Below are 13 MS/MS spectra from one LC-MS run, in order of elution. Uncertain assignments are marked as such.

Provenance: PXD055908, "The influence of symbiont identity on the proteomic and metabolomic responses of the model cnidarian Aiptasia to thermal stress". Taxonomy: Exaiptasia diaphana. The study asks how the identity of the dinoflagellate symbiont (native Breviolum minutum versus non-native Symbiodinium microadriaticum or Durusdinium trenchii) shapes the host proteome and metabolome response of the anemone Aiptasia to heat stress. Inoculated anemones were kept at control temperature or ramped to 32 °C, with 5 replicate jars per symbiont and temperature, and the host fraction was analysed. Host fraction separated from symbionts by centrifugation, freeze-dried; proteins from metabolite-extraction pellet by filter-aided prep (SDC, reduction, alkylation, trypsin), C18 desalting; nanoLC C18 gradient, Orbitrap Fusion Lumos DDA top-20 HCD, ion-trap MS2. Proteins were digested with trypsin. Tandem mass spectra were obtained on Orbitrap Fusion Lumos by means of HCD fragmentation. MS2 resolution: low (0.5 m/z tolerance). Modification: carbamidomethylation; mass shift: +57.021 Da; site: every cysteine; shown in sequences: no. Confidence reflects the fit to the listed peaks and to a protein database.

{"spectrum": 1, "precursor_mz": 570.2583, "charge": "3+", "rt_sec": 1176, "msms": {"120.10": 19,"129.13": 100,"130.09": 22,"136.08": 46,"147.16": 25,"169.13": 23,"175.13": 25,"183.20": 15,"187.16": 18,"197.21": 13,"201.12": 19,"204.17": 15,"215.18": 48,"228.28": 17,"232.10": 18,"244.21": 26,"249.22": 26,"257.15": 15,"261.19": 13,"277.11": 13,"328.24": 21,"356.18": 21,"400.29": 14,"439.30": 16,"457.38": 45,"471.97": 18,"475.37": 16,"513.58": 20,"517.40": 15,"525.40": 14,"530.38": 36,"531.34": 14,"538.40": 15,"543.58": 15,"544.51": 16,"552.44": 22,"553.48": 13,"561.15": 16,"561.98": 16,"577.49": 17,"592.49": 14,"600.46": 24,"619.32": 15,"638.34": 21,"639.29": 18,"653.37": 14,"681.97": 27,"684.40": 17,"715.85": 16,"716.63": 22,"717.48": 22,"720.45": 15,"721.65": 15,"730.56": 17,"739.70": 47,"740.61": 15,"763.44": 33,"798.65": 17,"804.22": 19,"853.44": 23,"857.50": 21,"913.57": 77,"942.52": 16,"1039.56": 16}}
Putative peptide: ACYDLTQHTNATGEK, probability 99%
Error: +0.5 ppm
Intensity explained: 24%
Taxon: Exaiptasia diaphana
Order taken from the database: A1-C2, Y3-D4, L5-Q7, N10-A11, T12-E14
Peak labels:
mz,ion
129.13,y1-H2O
136.08,Imm-Y
147.16,y1
204.17,a2
232.10,b2
600.46,y11++
619.32,y6
638.34,b11++
720.45,y7
739.70,y13++
857.50,y8

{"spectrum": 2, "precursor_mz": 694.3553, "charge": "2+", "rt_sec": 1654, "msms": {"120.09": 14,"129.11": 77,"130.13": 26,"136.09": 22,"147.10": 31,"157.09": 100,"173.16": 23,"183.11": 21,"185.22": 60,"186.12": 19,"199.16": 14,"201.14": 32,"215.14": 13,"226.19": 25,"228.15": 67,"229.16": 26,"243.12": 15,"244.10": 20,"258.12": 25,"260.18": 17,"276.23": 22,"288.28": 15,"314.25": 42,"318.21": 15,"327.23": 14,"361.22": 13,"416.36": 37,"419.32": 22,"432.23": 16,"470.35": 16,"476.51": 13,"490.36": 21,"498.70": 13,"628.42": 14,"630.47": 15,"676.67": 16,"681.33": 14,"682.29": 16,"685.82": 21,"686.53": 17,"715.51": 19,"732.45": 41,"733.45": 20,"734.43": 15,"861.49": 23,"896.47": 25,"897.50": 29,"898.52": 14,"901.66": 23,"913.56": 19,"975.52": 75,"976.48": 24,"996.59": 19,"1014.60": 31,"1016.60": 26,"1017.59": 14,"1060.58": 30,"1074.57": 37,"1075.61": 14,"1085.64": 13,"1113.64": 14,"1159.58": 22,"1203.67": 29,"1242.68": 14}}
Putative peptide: AIEVNEGENATLK, probability 99%
Error: -2.2 ppm
Intensity explained: 39%
Taxon: Exaiptasia diaphana
Order taken from the database: A1-I2, G7-N9
Peak labels:
mz,ion
129.11,y1-H2O
147.10,y1
157.09,a2
185.22,b2
260.18,y2
314.25,b3
361.22,y3
432.23,y4
628.42,a6
732.45,y7
733.45,y7 13C
861.49,y8
975.52,y9
976.48,y9 13C
1074.57,y10
1075.61,y10 13C
1203.67,y11

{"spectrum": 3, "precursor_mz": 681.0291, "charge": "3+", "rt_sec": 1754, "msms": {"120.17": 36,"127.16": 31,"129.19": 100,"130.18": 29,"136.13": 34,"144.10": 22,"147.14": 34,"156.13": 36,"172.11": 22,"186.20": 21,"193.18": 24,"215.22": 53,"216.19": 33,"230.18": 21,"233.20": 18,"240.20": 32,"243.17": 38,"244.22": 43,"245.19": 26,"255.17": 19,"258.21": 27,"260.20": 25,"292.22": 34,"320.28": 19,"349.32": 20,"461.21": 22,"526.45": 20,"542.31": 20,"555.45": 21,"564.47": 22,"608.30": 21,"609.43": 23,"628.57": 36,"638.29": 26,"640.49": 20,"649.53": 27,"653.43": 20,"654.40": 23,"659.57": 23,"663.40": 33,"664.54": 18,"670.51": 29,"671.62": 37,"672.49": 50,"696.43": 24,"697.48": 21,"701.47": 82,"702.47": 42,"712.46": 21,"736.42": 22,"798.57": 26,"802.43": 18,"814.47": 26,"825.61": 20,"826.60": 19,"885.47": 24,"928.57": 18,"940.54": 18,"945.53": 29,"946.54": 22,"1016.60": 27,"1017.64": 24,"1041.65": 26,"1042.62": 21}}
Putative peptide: M[+15.9949]ANQKLPDGQKIPSLAGEK, probability 90%
Error: -0.9 ppm
Intensity explained: 20%
Order taken from the database: M1-Q4, K5-L6, P7-K11, P13-E18
Peak labels:
mz,ion
120.17,a1
129.19,y1-H2O
147.14,y1
258.21,y2-H2O
461.21,b4
670.51,y13++
701.47,y7
814.47,y8

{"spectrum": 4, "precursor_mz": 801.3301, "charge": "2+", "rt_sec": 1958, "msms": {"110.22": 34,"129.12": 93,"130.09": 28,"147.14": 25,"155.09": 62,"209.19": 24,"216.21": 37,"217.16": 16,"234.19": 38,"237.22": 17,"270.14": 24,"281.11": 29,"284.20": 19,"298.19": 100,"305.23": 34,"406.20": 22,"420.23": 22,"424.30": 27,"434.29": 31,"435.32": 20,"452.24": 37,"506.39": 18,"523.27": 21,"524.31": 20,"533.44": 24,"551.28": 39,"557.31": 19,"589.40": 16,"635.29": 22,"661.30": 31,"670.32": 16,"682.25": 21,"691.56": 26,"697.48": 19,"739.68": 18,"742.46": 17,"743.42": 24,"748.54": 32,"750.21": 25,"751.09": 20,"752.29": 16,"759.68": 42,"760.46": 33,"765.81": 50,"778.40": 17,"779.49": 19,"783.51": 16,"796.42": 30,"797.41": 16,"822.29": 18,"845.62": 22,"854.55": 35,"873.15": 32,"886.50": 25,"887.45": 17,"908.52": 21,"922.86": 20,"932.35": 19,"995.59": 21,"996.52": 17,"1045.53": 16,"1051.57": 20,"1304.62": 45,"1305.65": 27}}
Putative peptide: HCPFTCELCSKY, probability 90%
Error: -1.0 ppm
Intensity explained: 16%
Taxon: Exaiptasia diaphana
Order taken from the database: H1-C2, P3-E7, C9-Y12
Peak labels:
mz,ion
270.14,a2
298.19,b2
523.27,b8++
557.31,y4
670.32,y5
932.35,b7
1045.53,b8
1304.62,y10
1305.65,y10 13C

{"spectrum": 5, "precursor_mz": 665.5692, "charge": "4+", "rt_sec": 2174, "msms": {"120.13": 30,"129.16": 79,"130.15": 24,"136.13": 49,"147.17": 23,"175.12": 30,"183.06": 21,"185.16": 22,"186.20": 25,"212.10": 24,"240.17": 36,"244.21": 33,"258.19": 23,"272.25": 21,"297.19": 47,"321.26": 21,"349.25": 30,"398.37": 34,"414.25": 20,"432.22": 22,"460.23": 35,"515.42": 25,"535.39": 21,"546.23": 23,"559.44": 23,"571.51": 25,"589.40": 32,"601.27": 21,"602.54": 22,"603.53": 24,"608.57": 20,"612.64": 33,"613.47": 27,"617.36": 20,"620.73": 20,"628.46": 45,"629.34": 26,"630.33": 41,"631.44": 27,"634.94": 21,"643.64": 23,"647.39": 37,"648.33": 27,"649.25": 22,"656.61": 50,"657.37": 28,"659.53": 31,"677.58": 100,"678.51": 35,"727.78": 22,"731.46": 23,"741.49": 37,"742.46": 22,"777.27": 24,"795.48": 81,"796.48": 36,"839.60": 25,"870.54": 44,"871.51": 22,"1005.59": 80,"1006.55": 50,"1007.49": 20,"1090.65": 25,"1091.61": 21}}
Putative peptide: EKNLYEEGQNTPGGHPIPYCSIR, probability 99%
Error: -0.7 ppm
Intensity explained: 26%
Taxon: Exaiptasia diaphana
Order taken from the database: E1-K2, N3-N10, P12-H15, P16-I17, P18-Y19, C20-I22
Peak labels:
mz,ion
136.13,Imm-Y
175.12,y1
240.17,b2-H2O
258.19,b2
398.37,y6++
535.39,y4
603.53,b10++
677.58,y12++
727.78,y13++
795.48,y6
796.48,y6 13C
1005.59,y8

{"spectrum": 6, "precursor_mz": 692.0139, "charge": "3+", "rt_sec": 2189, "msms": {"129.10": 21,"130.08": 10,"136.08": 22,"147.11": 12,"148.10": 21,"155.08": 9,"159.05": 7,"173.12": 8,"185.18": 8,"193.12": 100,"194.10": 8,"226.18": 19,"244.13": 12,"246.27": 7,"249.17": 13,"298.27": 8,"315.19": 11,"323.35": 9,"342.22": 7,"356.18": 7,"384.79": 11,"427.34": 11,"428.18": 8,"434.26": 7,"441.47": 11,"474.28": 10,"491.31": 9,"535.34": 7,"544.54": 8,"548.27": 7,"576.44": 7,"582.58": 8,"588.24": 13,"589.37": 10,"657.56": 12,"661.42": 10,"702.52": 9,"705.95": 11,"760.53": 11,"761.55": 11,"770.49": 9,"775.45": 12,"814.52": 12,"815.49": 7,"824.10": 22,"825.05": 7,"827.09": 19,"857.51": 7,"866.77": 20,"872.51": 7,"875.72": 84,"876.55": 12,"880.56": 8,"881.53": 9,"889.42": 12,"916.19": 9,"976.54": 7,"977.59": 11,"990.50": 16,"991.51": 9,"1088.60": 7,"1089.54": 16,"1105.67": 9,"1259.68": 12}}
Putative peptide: ATAAINEANADTDKAEEIVK, probability 90%
Error: -1.3 ppm
Intensity explained: 18%
Taxon: Exaiptasia diaphana
Order taken from the database: A1-T2, N6-E7, A8-I18
Peak labels:
mz,ion
129.10,y1-H2O
147.11,y1
155.08,b2-H2O
173.12,b2
226.18,b3-H2O
244.13,b3
246.27,y2
315.19,b4
342.22,y3-NH3
702.52,y13++
824.10,y15++
880.56,y16++
916.19,y17++

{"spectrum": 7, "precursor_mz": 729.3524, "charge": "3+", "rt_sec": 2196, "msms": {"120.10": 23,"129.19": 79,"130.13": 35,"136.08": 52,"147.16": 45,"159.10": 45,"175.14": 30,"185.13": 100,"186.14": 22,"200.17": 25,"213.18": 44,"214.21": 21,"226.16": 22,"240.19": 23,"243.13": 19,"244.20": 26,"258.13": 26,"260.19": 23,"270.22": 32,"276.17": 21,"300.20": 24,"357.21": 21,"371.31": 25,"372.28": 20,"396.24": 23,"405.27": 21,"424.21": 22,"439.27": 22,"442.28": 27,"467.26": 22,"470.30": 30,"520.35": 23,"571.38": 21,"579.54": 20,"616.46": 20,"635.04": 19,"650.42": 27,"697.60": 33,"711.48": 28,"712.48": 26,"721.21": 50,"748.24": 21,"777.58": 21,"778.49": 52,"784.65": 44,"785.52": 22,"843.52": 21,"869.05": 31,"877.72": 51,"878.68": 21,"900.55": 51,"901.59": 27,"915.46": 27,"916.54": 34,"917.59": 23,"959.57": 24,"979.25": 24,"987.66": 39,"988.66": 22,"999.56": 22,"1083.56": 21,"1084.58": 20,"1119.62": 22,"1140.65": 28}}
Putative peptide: LVGYWGQNGAGPAHGPANYEK, probability 99%
Error: +0.6 ppm
Intensity explained: 43%
Taxon: Exaiptasia diaphana
Order taken from the database: L1-V2, G6-N8, G9-A10, P12-A13, P16-N18
Peak labels:
mz,ion
129.19,y1-H2O
136.08,Imm-Y
147.16,y1
159.10,Imm-W
185.13,a2
213.18,b2
258.13,y2-H2O
270.22,b3
276.17,y2
405.27,a4
439.27,y3
635.04,y13++
721.21,y6
778.49,y7
784.65,y16++
877.72,y17++
915.46,y8
987.66,y19++
1083.56,y10
1140.65,y11

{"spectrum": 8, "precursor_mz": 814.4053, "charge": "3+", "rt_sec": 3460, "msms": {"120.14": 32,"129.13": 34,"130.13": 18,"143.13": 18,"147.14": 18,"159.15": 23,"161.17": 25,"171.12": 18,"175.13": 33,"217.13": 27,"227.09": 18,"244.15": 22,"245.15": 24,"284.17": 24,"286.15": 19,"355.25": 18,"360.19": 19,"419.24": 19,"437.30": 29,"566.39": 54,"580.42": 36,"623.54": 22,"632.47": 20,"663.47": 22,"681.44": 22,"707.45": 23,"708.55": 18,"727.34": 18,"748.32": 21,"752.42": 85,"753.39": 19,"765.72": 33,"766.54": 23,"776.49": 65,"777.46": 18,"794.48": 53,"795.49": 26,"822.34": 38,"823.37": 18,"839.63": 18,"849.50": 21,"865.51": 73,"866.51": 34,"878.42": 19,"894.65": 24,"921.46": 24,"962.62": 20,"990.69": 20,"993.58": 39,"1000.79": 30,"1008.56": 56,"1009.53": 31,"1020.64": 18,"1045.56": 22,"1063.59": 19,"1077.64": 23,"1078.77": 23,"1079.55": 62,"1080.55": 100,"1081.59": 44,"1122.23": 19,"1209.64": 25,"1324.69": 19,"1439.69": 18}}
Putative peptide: SELHITIPEGVSVASVDDATDASK, probability 99%
Error: -1.2 ppm
Intensity explained: 31%
Taxon: Exaiptasia diaphana
Order taken from the database: S1-E2, L3-I5, P8-E9, V11-S12, D18-S23
Peak labels:
mz,ion
129.13,y1-H2O
147.14,y1
217.13,b2
580.42,b5
623.54,b12-H2O++
632.47,b12++
663.47,b6-H2O
681.44,b6
707.45,y7
794.48,b7
795.49,b7 13C
822.34,y8
823.37,y8 13C
921.46,y9
1008.56,y10
1009.53,y10 13C
1020.64,b9
1077.64,b10
1079.55,y11

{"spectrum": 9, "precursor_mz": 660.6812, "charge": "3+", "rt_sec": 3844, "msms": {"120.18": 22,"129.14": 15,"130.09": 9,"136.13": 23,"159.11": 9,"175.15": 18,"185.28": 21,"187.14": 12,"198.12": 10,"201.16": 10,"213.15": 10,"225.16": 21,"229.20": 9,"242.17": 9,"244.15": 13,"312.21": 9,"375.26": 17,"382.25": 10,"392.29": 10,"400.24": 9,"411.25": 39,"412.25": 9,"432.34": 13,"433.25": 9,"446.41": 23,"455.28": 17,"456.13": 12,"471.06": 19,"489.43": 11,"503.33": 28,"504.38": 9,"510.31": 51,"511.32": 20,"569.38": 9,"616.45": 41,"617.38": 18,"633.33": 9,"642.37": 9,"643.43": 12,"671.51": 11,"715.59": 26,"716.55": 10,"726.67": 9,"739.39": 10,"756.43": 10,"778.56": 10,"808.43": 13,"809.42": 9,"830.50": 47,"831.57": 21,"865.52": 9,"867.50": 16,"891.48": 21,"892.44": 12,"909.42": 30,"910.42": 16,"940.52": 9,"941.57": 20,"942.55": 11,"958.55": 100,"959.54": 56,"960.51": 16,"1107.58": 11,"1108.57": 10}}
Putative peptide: SHWVPSNTIQDVLQSIR, probability 99%
Error: -0.4 ppm
Intensity explained: 64%
Taxon: Exaiptasia diaphana
Order taken from the database: S1-H2, P5-N7, S15-I16
Peak labels:
mz,ion
159.11,Imm-W
175.15,y1
225.16,b2
375.26,y3
411.25,b3
412.25,b3 13C
446.41,b8-H2O++
455.28,b8++
503.33,y4
504.38,y4 13C
510.31,b4
511.32,b4 13C
616.45,y5
617.38,y5 13C
633.33,b11++
715.59,y6
716.55,y6 13C
739.39,b13++
808.43,b7
830.50,y7
831.57,y7 13C
891.48,b8-H2O
892.44,b8-H2O 13C
909.42,b8
910.42,b8 13C
941.57,y8-NH3
942.55,y8-NH3 13C
958.55,y8
959.54,y8 13C

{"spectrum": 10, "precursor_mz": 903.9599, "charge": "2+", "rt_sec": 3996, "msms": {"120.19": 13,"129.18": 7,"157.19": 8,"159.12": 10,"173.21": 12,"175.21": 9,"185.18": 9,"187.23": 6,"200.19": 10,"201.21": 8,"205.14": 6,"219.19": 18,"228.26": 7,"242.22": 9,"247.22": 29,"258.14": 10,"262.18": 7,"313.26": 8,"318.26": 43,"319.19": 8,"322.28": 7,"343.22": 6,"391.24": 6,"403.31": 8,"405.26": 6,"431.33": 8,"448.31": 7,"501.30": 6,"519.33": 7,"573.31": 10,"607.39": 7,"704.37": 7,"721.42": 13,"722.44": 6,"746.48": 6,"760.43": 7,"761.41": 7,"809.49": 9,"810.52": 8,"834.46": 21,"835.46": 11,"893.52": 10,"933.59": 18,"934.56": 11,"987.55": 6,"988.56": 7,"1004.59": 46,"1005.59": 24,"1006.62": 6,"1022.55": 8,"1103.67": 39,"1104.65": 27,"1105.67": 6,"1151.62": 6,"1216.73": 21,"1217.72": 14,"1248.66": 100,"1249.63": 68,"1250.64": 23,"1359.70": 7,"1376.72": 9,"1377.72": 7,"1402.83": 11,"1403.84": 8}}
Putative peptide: VFALQPEEFQVAWSR, probability 99%
Error: -2.7 ppm
Intensity explained: 51%
Order taken from the database: V1-F2, Q10-V11
Peak labels:
mz,ion
120.19,Imm-F
157.19,y1-H2O
159.12,Imm-W
175.21,y1
219.19,a2
247.22,b2
262.18,y2
318.26,b3
403.31,a4
431.33,b4
448.31,y3
501.30,y4-H2O
519.33,y4
746.48,y6
893.52,y7
1004.59,y8-H2O
1005.59,y8-H2O 13C
1022.55,y8
1151.62,y9
1248.66,y10
1249.63,y10 13C
1376.72,y11
1377.72,y11 13C

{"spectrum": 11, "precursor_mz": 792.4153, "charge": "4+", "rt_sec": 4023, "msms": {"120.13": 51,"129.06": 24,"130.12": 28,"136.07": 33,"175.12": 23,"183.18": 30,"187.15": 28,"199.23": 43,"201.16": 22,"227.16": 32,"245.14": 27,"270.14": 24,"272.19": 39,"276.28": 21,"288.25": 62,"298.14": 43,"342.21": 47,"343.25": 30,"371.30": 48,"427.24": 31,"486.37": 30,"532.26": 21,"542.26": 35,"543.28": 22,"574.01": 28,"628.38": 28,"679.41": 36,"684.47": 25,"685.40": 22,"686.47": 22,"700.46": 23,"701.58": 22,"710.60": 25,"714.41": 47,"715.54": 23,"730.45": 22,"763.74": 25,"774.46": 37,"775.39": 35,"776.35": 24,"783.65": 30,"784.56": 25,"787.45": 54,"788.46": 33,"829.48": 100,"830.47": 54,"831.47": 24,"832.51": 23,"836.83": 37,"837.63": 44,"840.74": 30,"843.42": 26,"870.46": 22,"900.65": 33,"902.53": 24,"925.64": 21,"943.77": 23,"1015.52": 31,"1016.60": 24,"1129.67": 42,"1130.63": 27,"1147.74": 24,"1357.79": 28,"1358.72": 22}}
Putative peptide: EWEDVPLNSALKLPNKNEFIPTDLDIR, probability 60%
Peak labels:
mz,ion
120.13,Imm-F
175.12,y1
270.14,y2-H2O
288.25,y2
298.14,b2-H2O
427.24,b3-H2O
532.26,a4
542.26,b4-H2O
829.48,y7
830.47,y7 13C
836.83,y14++ or y22+++

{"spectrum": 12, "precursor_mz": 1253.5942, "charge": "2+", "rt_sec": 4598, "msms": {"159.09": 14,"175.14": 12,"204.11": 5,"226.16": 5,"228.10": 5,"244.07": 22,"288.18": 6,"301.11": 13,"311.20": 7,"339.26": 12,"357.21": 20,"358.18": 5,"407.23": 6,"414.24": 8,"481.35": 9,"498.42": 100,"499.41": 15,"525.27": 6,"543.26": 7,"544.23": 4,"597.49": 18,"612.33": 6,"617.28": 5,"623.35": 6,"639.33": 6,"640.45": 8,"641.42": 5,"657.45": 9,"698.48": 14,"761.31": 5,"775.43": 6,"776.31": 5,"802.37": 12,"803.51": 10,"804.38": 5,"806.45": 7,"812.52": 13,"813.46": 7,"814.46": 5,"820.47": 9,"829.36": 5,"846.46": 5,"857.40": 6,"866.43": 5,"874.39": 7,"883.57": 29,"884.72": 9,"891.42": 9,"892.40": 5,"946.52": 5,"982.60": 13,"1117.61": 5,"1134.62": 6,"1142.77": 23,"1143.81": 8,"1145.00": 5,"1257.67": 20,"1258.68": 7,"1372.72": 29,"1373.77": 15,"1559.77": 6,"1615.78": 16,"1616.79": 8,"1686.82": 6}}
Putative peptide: ENLWNYAGWDDCVANTVPLIR, probability 99%
Error: -0.3 ppm
Intensity explained: 79%
Taxon: Exaiptasia diaphana
Order taken from the database: E1-N2, G8-W9, P18-L19
Peak labels:
mz,ion
159.09,Imm-W
175.14,y1
226.16,b2-H2O
244.07,b2
288.18,y2
339.26,b3-H2O
357.21,b3
358.18,b3 13C
481.35,y4-NH3
498.42,y4
499.41,y4 13C
525.27,b4-H2O
543.26,b4
597.49,y5
639.33,b5-H2O
640.45,b5-NH3
657.45,b5
698.48,y6
802.37,b6-H2O
812.52,y7
813.46,y7 13C
820.47,b6
874.39,b7-NH3
883.57,y8
884.72,y8 13C
891.42,b7
892.40,b7 13C
982.60,y9
1117.61,b9-NH3
1134.62,b9
1142.77,y10
1143.81,y10 13C
1257.67,y11
1258.68,y11 13C
1372.72,y12
1373.77,y12 13C
1615.78,y14
1616.79,y14 13C
1686.82,y15

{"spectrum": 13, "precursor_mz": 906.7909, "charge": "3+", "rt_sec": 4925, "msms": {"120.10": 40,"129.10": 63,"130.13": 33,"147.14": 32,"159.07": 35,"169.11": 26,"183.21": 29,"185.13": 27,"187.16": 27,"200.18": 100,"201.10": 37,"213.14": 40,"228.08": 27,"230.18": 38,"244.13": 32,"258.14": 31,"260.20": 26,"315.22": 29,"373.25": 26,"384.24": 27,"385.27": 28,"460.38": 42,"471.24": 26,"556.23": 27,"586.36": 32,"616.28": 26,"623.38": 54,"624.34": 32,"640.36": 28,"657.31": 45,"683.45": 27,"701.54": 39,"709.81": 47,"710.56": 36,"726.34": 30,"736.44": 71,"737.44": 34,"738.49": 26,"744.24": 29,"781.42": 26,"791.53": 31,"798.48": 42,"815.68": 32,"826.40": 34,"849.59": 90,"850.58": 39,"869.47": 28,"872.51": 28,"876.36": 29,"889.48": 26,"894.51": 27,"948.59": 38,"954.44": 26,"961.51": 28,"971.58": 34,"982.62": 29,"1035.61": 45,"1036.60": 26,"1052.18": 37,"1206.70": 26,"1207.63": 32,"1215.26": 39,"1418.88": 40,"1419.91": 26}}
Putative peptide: NIGEDQWQLTDPDGNSVILYSLLK, probability 99%
Error: -1.5 ppm
Intensity explained: 46%
Taxon: Exaiptasia diaphana
Order taken from the database: N1-I2, G3-Q6, W7-Q8, L9-D11, P12-D13, G14-N15
Peak labels:
mz,ion
129.10,y1-H2O
147.14,y1
159.07,Imm-W
187.16,y3++
200.18,a2
228.08,b2
260.20,y2
373.25,y3
460.38,y4
623.38,y5
640.36,b6-NH3
657.31,b6
709.81,y13++
736.44,y6
737.44,y6 13C
849.59,y7
850.58,y7 13C
948.59,y8
954.44,b8-NH3
971.58,b8
1035.61,y9
1036.60,y9 13C
1206.70,y11
1418.88,y13
1419.91,y13 13C